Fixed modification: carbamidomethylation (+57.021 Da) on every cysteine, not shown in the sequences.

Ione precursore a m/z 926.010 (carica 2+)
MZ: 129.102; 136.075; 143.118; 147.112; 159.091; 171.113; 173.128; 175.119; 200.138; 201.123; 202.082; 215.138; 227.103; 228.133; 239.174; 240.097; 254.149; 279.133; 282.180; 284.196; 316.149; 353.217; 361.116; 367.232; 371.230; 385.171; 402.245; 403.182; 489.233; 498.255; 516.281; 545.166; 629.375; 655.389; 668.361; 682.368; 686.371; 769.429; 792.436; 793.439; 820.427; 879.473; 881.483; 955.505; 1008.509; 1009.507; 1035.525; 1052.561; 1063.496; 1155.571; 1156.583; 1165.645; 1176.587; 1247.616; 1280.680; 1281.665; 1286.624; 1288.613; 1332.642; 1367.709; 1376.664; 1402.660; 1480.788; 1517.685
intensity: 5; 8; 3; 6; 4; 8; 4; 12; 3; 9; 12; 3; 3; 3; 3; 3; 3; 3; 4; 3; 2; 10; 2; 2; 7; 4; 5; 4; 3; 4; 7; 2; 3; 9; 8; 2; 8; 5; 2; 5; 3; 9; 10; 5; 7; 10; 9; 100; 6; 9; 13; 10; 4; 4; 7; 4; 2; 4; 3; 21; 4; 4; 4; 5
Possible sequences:
#1 VALSLSDIPWNGPVGAVR, 99%
Modified residues: none
Molecular formula: C84H135N23O24
Calculated mass: 1850.0050 Da
Cleavages seen: 12 of 17
Protein: Polyribonucleotide nucleotidyltransferase 1, mitochondrial (PNPT1, Q8TCS8)
Protein's organism: Homo sapiens
Observed mass: 1850.005 Da
Matched peaks: 175.119 y1, 402.245 y4, 655.389 y7, 769.429 y8, 955.505 y9, 1052.561 y10, 1165.645 y11, 1280.680 y12, 1367.709 y13, 1480.788 y14, 171.113 b2, 284.196 b3, 371.230 b4, 686.371 b7, 353.217 b4-18, 668.361 b7-18, 143.118 a2, 173.128 LS-28 internal, 201.123 LS internal, 228.133 VGA internal, 254.149 GPV internal, 316.149 LSD internal, 403.182 SLSD internal, 159.091 immonium W

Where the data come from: Sample: Homo sapiens. Conditions of this sample: material: cultured cells; medium: RPMI 1640 with 10% fetal calf serum. Spectra were acquired by HCD fragmentation.